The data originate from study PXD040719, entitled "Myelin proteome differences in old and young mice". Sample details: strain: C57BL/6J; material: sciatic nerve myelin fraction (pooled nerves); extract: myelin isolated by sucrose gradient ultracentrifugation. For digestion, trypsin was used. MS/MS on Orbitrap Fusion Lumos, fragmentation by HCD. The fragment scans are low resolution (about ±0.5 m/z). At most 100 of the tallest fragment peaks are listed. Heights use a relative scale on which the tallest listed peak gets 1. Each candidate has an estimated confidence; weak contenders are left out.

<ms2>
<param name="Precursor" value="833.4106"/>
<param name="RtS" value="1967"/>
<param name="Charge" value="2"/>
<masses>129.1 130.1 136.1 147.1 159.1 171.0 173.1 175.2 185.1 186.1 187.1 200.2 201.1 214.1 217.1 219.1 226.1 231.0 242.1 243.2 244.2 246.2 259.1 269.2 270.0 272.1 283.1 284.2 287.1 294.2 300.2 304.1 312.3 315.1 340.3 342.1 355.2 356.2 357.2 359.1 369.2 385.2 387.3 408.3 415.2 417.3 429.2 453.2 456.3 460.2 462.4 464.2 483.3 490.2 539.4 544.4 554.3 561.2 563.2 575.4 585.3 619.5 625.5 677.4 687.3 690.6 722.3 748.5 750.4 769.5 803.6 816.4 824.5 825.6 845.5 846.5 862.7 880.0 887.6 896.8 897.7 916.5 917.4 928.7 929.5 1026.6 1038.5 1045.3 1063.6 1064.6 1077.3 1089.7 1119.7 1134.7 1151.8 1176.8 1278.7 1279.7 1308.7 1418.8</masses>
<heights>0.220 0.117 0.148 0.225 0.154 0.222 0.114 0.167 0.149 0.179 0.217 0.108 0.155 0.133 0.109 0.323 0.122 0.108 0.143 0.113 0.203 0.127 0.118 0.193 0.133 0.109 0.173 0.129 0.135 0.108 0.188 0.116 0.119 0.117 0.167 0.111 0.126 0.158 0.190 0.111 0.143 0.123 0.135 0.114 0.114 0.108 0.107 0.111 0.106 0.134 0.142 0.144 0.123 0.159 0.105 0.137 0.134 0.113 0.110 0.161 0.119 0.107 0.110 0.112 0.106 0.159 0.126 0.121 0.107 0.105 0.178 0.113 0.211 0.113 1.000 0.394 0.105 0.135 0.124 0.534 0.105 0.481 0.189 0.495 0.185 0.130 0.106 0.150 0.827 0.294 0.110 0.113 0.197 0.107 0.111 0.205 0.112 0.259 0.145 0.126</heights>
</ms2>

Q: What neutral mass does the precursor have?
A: It comes to 1664.807 Da, via (m/z − 1.00728) × 2.

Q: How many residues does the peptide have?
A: A total of 16 residues.

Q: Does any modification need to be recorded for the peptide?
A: No.

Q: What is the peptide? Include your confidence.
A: LGESCIFAPANVTSEK [99%]

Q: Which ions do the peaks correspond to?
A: 147.1 -> y1; 464.2 -> y4; 677.4 -> y6; 845.5 -> y8; 916.5 -> y9; 1063.6 -> y10; 1279.7 -> y12; 171.0 -> b2; 300.2 -> b3; 387.3 -> b4; 490.2 -> b5; 750.4 -> b7; 129.1 -> y1-H2O; 259.1 -> y2-NH3; 369.2 -> b4-H2O; 585.3 -> b6-H2O; 575.4 -> a6; 748.5 -> y7 or y14++; 824.5 -> precursor-H2O++; 846.5 -> y8 M+1; 917.4 -> y9 M+1; 1064.6 -> y10 M+1

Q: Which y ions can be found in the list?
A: y1, y4, y6, y8, y9, y10 and y12.